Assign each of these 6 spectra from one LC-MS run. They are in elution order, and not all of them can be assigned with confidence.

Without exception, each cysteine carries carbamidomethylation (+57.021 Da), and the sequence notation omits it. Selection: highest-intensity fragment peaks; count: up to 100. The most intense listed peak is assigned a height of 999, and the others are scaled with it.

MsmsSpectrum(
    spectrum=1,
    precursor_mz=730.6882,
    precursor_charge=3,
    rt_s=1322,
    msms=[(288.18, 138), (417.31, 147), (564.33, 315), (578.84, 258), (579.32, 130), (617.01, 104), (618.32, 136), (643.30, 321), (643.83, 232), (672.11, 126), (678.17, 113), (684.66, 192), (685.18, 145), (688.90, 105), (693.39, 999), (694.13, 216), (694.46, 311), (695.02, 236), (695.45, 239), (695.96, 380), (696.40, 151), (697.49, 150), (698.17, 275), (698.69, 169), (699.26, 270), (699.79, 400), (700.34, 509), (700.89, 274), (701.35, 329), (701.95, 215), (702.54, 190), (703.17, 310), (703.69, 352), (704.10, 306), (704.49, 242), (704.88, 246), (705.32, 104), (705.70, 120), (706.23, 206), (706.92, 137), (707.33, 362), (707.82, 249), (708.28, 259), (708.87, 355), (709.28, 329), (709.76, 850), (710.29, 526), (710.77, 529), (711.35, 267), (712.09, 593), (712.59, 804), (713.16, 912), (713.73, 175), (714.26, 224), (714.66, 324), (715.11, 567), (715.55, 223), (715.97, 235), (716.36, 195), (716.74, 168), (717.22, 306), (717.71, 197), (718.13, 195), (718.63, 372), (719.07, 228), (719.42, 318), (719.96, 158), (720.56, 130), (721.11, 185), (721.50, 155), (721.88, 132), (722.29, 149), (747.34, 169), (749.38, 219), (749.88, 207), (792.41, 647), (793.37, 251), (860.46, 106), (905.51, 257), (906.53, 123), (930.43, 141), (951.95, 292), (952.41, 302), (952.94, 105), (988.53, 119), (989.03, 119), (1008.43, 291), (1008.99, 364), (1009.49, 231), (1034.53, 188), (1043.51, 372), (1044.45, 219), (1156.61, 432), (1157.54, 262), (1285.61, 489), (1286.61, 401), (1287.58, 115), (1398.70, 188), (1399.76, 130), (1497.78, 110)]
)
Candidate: VDQVDDEELIELVEM[+15.9949]EIR - fairly confident
What each peak is:
y2 288.18
y3 417.31
y4 564.33
b10^2 578.84
b11^2 643.30
y5 693.39
b12^2 699.79
b13^2 749.38
y6 792.41
y6 13C 793.37
y7 905.51
y7 13C 906.53
b8 930.43
b16^2 952.41
y16^2 988.53
b17^2 1008.43
y8 1034.53
b9 1043.51
b9 13C 1044.45
b10 1156.61
b10 13C 1157.54
b11 1285.61
b11 13C 1286.61
b12 1398.70
b12 13C 1399.76
b13 1497.78

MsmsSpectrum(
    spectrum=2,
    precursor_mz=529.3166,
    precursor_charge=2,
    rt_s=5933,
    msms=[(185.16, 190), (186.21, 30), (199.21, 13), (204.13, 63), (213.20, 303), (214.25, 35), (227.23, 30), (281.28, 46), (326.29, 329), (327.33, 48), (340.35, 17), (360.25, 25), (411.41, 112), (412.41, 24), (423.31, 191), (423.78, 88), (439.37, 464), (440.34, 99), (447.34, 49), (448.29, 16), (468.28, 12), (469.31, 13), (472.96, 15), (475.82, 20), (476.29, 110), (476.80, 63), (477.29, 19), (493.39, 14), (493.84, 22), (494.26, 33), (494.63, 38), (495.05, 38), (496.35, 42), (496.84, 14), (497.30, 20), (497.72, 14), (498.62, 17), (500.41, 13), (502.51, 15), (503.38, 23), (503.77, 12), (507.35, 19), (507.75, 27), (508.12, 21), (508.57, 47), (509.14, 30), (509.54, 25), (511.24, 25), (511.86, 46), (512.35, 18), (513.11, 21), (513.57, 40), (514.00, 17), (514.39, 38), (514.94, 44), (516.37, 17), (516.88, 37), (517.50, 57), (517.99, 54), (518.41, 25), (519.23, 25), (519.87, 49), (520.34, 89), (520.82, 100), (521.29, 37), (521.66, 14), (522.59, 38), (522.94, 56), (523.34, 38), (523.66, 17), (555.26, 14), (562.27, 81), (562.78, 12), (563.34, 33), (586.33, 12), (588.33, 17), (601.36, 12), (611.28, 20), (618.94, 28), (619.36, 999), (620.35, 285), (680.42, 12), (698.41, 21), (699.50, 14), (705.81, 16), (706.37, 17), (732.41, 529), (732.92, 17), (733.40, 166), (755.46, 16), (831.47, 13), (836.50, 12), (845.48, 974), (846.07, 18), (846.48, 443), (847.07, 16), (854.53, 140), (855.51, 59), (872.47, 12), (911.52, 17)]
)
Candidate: VIILGDSGVGK - doubtful; VIIIGDSGVGK - doubtful
What each peak is (first sequence):
a2 185.16
y2 204.13
b2 213.20
b3 326.29
y4 360.25
a4 411.41
y9^2 423.31
b4 439.37
b4 13C 440.34
y5 447.34
y5 13C 448.29
b5 496.35
parent-H2O^2 520.34
y6 562.27
y7 619.36
y7 13C 620.35
b7 698.41
y8 732.41
y9 845.48
b9 854.53
b9 13C 855.51

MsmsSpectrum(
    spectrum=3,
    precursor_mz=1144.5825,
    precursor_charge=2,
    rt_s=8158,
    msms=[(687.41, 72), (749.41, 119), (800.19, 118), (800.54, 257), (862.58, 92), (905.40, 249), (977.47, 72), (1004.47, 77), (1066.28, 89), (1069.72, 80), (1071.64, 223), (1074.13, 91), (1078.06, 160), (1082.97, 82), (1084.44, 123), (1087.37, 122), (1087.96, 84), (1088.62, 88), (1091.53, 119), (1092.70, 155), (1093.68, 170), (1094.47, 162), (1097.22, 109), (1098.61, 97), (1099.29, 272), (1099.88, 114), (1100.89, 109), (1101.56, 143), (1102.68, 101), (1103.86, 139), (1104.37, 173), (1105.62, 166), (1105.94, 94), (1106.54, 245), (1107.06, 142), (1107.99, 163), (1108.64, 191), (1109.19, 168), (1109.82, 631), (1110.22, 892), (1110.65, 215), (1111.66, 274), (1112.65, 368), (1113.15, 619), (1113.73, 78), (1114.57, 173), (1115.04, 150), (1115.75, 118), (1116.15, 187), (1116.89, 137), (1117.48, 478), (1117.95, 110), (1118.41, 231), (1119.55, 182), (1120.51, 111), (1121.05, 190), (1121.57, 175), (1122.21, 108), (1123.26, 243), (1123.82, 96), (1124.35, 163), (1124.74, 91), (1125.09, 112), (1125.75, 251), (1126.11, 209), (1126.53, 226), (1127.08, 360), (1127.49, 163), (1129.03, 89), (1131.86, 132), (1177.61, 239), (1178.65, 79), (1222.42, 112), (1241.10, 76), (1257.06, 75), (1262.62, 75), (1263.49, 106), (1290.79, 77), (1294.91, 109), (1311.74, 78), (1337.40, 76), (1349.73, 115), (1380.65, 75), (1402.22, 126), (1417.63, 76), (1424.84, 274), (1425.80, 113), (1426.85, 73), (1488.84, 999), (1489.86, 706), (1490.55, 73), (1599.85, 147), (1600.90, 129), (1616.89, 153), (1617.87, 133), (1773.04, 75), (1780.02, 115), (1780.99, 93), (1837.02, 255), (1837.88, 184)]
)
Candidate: IPAAVGYQPTLAEDLGM[+15.9949]LQER - confident
What each peak is:
y12-H2O^2 687.41
y6 749.41
b8 800.54
y7 862.58
y8 977.47
b11-H2O 1093.68
y9 1106.54
b11 1111.66
y10 1177.61
y10 13C 1178.65
y11 1290.79
b13 1311.74
y13 1488.84
y13 13C 1489.86
y14-NH3 1599.85
y14-NH3 13C 1600.90
y14 1616.89
y14 13C 1617.87
y15 1780.02
y15 13C 1780.99
y16 1837.02
y16 13C 1837.88

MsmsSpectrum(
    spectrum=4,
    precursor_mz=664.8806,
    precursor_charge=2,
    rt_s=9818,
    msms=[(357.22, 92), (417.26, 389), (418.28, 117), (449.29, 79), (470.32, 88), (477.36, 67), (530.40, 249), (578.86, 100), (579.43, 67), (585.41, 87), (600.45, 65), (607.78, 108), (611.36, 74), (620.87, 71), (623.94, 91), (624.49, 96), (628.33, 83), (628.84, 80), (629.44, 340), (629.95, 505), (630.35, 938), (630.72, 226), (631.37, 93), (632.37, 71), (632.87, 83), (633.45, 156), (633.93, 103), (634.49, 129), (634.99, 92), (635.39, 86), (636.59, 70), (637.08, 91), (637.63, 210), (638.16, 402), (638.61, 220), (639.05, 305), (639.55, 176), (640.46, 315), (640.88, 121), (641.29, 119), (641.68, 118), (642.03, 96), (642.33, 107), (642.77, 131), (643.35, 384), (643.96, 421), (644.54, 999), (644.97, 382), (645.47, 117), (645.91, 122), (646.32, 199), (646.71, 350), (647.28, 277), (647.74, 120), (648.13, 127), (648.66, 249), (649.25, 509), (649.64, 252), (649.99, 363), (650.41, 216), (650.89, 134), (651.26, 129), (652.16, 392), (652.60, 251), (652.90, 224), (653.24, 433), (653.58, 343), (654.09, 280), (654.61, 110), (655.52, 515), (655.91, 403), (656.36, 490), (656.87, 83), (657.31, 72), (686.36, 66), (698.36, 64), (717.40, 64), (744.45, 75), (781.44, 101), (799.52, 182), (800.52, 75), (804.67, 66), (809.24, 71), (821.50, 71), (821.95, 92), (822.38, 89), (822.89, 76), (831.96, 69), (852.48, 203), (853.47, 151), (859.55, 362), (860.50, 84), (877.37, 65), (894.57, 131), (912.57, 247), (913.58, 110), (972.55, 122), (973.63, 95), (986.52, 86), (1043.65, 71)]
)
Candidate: TAIALDTILNQR - tentative; TAIAIDTILNQR - tentative
What each peak is (first sequence):
b4 357.22
y3 417.26
y3 13C 418.28
b5 470.32
y4 530.40
b6 585.41
y5 643.35
parent-H2O^2 655.91
b7 686.36
y6 744.45
b8-H2O 781.44
b8 799.52
b8 13C 800.52
y7 859.55
y7 13C 860.50
b9-H2O 894.57
b9 912.57
b9 13C 913.58
y8 972.55
y8 13C 973.63
y9 1043.65

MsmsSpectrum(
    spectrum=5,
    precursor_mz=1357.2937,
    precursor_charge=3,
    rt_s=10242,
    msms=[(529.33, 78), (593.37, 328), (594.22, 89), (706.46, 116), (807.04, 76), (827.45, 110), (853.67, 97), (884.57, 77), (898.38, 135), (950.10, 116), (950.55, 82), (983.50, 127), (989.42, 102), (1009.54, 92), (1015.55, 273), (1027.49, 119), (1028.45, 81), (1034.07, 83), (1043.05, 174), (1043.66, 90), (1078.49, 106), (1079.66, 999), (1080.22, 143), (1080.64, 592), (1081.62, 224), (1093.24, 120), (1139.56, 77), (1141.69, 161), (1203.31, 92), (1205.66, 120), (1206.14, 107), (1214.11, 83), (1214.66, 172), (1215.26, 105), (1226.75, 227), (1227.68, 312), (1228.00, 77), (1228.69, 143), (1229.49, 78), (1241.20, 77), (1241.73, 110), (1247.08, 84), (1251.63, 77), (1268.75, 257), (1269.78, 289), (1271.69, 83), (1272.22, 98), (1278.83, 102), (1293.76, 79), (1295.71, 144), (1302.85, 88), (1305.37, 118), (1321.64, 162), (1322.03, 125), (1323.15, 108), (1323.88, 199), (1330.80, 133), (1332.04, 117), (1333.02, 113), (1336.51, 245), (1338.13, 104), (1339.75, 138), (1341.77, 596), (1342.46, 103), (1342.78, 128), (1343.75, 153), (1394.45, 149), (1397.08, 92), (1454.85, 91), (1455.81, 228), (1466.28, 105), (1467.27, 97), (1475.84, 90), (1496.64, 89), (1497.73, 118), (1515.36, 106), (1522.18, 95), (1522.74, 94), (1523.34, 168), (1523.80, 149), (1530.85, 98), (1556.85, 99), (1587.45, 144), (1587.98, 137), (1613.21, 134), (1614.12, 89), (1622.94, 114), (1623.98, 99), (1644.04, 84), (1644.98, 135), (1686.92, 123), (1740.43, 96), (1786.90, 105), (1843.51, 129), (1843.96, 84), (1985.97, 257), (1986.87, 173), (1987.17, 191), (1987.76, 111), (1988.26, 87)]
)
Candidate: SLGQNPTEAELQDM[+15.9949]INEVDADGNGTIDFPEFLSLM[+15.9949]AR - confident
What each peak is:
y5 593.37
y5 13C 594.22
y6 706.46
y14^2 807.04
b8 827.45
y7 853.67
y17^2 950.10
b10-H2O 1009.54
b10 1027.49
b10 13C 1028.45
y19^2 1043.05
y9 1079.66
y22^2 1214.11
y10 1226.75
b12-NH3 1251.63
b12 1268.75
y11 1341.77
y12 1454.85
b14 1530.85
y30^2 1686.92
b18 1985.97
b18 13C 1986.87

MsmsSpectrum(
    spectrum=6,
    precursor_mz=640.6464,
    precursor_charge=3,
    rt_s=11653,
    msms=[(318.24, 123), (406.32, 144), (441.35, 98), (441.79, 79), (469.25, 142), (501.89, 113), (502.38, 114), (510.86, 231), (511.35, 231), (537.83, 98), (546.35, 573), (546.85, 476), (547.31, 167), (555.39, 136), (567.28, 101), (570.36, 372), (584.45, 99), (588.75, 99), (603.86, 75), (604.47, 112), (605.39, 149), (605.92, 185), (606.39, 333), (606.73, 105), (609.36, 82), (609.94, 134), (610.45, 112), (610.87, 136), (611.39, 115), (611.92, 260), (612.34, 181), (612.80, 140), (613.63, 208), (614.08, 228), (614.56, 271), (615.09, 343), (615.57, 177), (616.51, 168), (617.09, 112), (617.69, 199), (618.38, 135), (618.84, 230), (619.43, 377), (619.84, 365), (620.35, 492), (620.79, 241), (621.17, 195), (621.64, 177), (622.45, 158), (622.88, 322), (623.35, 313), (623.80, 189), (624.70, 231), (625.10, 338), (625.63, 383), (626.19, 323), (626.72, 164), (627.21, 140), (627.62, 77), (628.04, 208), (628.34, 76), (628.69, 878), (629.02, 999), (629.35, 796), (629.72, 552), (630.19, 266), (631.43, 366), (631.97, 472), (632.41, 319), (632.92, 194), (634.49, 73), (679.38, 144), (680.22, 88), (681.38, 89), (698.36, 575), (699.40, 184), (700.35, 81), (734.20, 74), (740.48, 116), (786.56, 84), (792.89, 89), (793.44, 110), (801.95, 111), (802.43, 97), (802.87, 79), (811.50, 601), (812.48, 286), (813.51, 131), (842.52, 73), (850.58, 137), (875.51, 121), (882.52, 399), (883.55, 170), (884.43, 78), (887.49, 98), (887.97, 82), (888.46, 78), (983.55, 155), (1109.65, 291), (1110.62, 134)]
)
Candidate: M[+15.9949]AVTFLGNSTAIQEM[+15.9949]FK - fairly confident
What each peak is:
b3 318.24
y3 441.35
y7^2 441.79
b11-H2O^2 546.35
b11^2 555.39
y4 570.36
b12^2 611.92
b6 679.38
y5-NH3 681.38
y5 698.36
y5 13C 699.40
b14^2 740.48
y14^2 801.95
y6 811.50
y6 13C 812.48
y15-H2O^2 842.52
b8 850.58
y7 882.52
y7 13C 883.55
y8 983.55
b11 1109.65
b11 13C 1110.62

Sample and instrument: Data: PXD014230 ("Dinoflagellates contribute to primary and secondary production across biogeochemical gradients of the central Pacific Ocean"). Filters extracted with SDS detergent method; 2 µg peptides injected on Dionex RSLCnano with online 2D active modulation, Orbitrap Fusion, MS1 380-1580 m/z at 240K resolution, data-dependent MS2. Experimental condition: organism: marine plankton community; material: particulate biomass on filter; setting: 600 m depth; station: 5. Cleavage enzyme: trypsin. The measurements were made on Orbitrap Fusion. The fragment scans are low resolution (about ±0.5 m/z).